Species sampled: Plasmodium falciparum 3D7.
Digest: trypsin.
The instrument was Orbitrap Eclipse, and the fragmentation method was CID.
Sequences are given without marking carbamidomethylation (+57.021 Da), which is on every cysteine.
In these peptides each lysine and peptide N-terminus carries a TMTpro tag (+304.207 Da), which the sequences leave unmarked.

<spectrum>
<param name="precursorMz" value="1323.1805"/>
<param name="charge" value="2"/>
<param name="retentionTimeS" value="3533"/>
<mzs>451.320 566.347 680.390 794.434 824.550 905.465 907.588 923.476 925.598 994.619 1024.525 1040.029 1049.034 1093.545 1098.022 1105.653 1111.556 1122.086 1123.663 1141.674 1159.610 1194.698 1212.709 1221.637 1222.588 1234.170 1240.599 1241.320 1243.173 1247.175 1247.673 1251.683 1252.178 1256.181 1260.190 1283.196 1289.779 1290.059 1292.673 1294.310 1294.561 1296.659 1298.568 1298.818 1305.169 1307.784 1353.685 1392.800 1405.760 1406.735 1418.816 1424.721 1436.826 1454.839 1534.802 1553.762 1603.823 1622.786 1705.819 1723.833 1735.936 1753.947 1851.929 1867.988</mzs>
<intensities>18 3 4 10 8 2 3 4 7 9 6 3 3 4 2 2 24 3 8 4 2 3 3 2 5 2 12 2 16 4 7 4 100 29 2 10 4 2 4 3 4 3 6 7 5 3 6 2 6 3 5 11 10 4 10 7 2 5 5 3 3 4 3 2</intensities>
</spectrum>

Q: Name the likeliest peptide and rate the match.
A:
* SKTS[+79.9663]EALESTENNDK (0.98)

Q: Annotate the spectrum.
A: 1111.556 = y(7)+; 451.320 = y(1)+; 1240.599 = y(8)+; 1424.721 = y(10)+; 1534.802 = b(8)+; 1436.826 = b(8)-H3PO4+; 794.434 = y(4)+; 994.619 = b(4)-H3PO4+; 824.550 = b(2)+; 1123.663 = b(5)-H3PO4+; 1553.762 = y(11)+; 925.598 = b(3)+; 1024.525 = y(6)+; 1353.685 = y(9)+; 1405.760 = b(7)+; 1622.786 = y(12)-H3PO4+; 1222.588 = y(8)-H2O+; 1292.673 = b(6)+; 923.476 = y(5)+; 680.390 = y(3)+; 1093.545 = y(7)-H2O+; 1753.947 = b(11)-H3PO4+; 1307.784 = b(7)-H3PO4+; 1723.833 = y(13)-H3PO4+; 1851.929 = b(11)+; 1194.698 = b(6)-H3PO4+; 566.347 = y(2)+; 907.588 = b(3)-H2O+; 1049.034 = b(14)-H3PO4++; 1221.637 = b(5)+; 1098.022 = b(14)++; 1867.988 = b(12)-H3PO4+; 905.465 = y(5)-H2O+; 1603.823 = b(9)-H2O+

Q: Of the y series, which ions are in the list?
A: y1, y2, y3, y4, y5, y6, y7, y8, y9, y10 and y11.

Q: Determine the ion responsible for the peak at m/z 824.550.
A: mz=824.550; ion=b(2)+; description=the first 2 residues (SK), charge 1+

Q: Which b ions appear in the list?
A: b2, b3, b5, b6, b7, b8, b11 and b14.